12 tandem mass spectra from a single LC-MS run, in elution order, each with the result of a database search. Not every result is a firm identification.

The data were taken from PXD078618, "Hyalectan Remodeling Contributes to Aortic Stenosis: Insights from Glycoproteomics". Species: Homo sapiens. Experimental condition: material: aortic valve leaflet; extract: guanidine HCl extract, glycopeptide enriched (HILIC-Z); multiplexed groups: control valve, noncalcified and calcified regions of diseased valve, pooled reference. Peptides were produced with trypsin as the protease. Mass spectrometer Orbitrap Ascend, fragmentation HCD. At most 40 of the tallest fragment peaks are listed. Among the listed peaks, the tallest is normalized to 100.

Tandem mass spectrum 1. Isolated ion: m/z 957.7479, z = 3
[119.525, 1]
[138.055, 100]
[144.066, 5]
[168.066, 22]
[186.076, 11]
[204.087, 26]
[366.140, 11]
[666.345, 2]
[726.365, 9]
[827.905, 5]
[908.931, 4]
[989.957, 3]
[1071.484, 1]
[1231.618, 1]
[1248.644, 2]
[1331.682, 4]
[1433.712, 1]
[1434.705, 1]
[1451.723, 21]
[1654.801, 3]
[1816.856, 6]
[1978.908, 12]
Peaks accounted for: none made
Call: unidentified

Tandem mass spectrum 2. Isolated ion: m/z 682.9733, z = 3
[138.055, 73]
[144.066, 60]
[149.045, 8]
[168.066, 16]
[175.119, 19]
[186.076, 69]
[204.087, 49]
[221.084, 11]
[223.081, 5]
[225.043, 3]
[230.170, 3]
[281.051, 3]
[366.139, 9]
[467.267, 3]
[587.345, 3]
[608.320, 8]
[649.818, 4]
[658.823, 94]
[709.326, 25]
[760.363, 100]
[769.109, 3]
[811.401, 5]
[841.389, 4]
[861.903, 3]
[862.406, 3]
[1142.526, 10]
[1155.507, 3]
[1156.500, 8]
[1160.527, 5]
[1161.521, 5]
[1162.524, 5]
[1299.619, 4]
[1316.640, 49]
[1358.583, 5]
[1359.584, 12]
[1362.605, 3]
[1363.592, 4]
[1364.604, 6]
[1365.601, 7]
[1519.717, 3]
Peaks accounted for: none made
Call: no reliable match

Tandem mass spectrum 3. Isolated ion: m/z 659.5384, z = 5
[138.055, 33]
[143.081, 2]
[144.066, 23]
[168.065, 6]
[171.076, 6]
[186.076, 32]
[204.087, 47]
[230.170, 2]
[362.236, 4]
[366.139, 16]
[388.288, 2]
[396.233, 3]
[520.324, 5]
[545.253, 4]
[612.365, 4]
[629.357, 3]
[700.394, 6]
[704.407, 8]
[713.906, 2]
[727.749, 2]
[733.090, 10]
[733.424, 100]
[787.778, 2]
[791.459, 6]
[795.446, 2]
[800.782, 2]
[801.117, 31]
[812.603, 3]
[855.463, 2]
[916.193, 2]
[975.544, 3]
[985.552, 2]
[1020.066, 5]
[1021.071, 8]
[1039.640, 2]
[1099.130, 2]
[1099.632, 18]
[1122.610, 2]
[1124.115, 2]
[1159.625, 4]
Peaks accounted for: none made
Call: unassigned

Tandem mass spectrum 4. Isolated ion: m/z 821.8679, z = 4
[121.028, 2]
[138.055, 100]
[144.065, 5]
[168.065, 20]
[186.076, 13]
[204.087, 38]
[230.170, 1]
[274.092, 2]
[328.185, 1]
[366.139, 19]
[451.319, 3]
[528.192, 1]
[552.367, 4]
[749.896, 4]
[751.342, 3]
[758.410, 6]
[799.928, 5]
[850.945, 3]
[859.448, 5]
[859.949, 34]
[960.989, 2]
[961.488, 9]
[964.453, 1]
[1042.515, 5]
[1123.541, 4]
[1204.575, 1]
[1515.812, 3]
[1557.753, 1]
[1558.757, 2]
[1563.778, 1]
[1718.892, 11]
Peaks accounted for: {"y1 +K(tmtpro)": 451.319, "y2 +T": 552.367, "b4": 751.342, "b6 +NV": 964.453, "HexNAc fragment oxonium": 138.055, "HexNAc fragment oxonium": 144.065, "HexNAc-2H2O oxonium": 168.065, "HexNAc-H2O oxonium": 186.076, "HexNAc oxonium": 204.087, "HexHexNAc oxonium": 366.139, "Hex2HexNAc oxonium": 528.192, "Y0^2+": 758.410, "Y1^2+": 859.949, "Y2^2+": 961.488, "Y3^2+": 1042.515, "Y4^2+": 1123.541, "Y5^2+": 1204.575, "Y0": 1515.812, "Y1": 1718.892}
Call: (tmtpro)-DSEDNVTK(tmtpro) with an N-glycan of about 1769 Da, composition not settled
How sure: 90%

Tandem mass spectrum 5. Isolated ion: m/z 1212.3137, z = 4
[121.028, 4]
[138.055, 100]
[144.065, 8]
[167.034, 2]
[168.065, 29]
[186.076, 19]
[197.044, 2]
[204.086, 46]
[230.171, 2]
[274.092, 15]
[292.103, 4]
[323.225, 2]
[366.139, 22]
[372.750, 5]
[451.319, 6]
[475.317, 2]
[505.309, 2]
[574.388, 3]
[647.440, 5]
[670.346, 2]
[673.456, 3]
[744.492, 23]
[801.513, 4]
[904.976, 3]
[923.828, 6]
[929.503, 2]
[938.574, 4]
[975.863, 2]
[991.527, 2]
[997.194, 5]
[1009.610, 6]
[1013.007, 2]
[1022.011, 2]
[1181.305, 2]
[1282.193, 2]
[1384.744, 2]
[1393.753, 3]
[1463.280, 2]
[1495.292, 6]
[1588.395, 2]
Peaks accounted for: {"y1 +K(tmtpro)": 451.319, "y3 +PV": 647.440, "y4 +P": 744.492, "y4^2+": 372.750, "b2 +(tmtpro)-VA": 475.317, "b3 +V": 574.388, "b4 +V": 673.456, "b5 +Q": 801.513, "b6 +H": 938.574, "b7 +A": 1009.610, "b7^2+": 505.309, "b15^2+": 904.976, "b17^2+ +SM(ox)": 1022.011, "b17-H2O^2+": 1013.007, "HexNAc fragment oxonium": 138.055, "HexNAc fragment oxonium": 144.065, "HexNAc-2H2O oxonium": 168.065, "HexNAc-H2O oxonium": 186.076, "HexNAc oxonium": 204.086, "NeuAc-H2O oxonium": 274.092, "NeuAc oxonium": 292.103, "HexHexNAc oxonium": 366.139, "Y0^3+": 929.503, "Y1^3+": 997.194, "Y0^2+": 1393.753, "Y1^2+": 1495.292}
Call: (tmtpro)-VAVVQHAPSESVDNASM(ox)PPVK(tmtpro), glycosylated (about 2060 Da of glycan, composition uncertain)
How sure: 90%

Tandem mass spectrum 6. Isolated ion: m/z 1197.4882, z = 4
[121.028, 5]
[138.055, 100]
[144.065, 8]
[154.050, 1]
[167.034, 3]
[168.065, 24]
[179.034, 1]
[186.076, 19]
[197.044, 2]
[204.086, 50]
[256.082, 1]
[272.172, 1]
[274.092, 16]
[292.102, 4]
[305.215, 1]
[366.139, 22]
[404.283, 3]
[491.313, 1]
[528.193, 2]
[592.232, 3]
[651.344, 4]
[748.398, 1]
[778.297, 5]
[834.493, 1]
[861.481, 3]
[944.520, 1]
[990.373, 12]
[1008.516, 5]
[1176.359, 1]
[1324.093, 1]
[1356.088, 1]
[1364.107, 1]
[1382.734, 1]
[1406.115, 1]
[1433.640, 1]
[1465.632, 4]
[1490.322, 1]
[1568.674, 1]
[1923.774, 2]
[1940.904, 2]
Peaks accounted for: {"y2 +PR": 272.172, "y4 +C(cam)C(cam)": 592.232, "y6 +GE": 778.297, "y8 +PD": 990.373, "b1 +(tmtpro)-V": 404.283, "b2 +S": 491.313, "b3 +C(cam)": 651.344, "b4 +P": 748.398, "b5 +I": 861.481, "b6 +M(ox)": 1008.516, "b6-CH4SO": 944.520, "HexNAc fragment oxonium": 138.055, "HexNAc fragment oxonium": 144.065, "HexNAc-2H2O oxonium": 168.065, "HexNAc-H2O oxonium": 186.076, "HexNAc oxonium": 204.086, "NeuAc-H2O oxonium": 274.092, "NeuAc oxonium": 292.102, "HexHexNAc oxonium": 366.139, "Hex2HexNAc oxonium": 528.193, "Y0^2+": 1364.107, "Y1^2+": 1465.632, "tag ion": 305.215}
Call: (tmtpro)-VSC(cam)PIM(ox)PC(cam)SNATVPDGEC(cam)C(cam)PR, glycosylated (about 2060 Da of glycan, composition uncertain)
How sure: 90%

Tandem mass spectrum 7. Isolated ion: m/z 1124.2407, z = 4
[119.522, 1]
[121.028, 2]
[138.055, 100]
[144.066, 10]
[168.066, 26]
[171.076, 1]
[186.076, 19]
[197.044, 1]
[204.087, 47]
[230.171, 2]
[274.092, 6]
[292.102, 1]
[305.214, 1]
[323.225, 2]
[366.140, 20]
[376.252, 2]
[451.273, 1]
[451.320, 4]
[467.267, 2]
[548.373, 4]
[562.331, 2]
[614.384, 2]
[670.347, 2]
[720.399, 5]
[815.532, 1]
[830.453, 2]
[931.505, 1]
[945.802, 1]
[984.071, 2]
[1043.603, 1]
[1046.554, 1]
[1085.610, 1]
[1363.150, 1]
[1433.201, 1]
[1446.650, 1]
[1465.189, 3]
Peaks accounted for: none made
Call: none found

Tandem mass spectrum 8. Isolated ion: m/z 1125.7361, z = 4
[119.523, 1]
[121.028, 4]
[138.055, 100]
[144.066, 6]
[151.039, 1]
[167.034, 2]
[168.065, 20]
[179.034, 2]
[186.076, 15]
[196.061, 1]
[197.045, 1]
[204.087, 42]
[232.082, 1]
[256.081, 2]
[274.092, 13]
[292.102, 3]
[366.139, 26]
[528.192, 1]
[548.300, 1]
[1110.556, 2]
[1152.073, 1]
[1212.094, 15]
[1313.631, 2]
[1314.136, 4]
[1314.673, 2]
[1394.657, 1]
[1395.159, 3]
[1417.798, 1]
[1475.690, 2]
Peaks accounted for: none made
Call: unidentified

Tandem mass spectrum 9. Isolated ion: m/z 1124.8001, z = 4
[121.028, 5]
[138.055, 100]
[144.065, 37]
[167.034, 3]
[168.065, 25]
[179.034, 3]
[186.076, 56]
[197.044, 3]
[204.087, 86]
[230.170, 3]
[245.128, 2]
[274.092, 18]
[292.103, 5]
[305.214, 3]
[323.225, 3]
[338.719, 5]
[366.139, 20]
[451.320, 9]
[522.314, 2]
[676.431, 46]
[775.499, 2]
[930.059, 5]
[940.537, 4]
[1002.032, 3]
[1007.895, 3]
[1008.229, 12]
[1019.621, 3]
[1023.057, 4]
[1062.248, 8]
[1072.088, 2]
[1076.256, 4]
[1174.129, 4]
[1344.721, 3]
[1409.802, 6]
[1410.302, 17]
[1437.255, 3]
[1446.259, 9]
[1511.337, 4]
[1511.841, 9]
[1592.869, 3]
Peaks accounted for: none made
Call: no peptide assigned

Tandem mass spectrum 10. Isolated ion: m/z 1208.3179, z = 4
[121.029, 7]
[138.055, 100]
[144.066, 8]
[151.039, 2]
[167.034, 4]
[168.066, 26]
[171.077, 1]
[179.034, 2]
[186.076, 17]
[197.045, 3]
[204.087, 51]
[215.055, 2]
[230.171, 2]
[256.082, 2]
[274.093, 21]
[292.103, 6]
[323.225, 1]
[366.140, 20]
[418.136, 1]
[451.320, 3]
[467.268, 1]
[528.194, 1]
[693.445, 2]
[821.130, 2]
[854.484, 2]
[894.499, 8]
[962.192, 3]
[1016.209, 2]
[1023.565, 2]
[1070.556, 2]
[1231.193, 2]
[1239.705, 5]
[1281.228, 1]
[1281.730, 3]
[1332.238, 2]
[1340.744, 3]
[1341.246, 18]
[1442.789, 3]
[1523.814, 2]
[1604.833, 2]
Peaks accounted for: {"y1 +K(tmtpro)": 451.320, "y3 +LE": 693.445, "y6 +SQD": 1023.565, "HexNAc fragment oxonium": 138.055, "HexNAc fragment oxonium": 144.066, "HexNAc-2H2O oxonium": 168.066, "HexNAc-H2O oxonium": 186.076, "HexNAc oxonium": 204.087, "NeuAc-H2O oxonium": 274.093, "NeuAc oxonium": 292.103, "HexHexNAc oxonium": 366.140, "Hex2HexNAc oxonium": 528.194, "Y1^3+": 894.499, "Y2^3+": 962.192, "Y3^3+": 1016.209, "Y0^2+": 1239.705, "Y1^2+": 1341.246, "Y2^2+": 1442.789, "Y3^2+": 1523.814, "Y4^2+": 1604.833}
Call: (tmtpro)-YEQAK(tmtpro)N(HexNAc4Hex5Fuc1NeuAc2)ISQDLEK(tmtpro) isolated at M+1
How sure: 90%
Elemental formula: C181[13C]21H329N27[15N]6O99
Share of listed intensity explained: 87%
Bonds covered: 3 of 12

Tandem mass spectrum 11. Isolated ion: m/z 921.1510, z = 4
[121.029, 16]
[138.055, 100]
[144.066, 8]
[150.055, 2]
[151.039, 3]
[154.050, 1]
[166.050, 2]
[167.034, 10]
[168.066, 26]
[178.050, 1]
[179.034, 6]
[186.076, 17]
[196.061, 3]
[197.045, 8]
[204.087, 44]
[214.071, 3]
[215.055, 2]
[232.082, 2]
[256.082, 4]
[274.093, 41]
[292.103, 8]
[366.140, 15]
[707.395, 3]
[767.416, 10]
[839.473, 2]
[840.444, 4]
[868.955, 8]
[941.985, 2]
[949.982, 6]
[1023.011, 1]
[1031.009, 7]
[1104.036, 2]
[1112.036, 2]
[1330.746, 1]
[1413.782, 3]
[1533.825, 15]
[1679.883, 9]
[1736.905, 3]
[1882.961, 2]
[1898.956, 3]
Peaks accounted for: none made
Call: not identified

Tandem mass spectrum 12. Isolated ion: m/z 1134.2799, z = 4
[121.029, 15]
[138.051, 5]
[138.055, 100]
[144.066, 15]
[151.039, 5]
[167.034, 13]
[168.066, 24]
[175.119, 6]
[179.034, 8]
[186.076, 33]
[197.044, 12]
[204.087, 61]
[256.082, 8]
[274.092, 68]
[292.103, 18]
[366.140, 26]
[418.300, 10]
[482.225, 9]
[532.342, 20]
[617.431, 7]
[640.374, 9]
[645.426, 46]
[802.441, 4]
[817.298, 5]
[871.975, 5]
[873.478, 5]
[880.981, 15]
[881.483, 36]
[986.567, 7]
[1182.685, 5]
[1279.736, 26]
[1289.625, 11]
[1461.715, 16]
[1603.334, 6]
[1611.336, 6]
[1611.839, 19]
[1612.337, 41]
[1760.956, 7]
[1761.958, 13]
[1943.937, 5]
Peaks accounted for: none made
Call: no confident match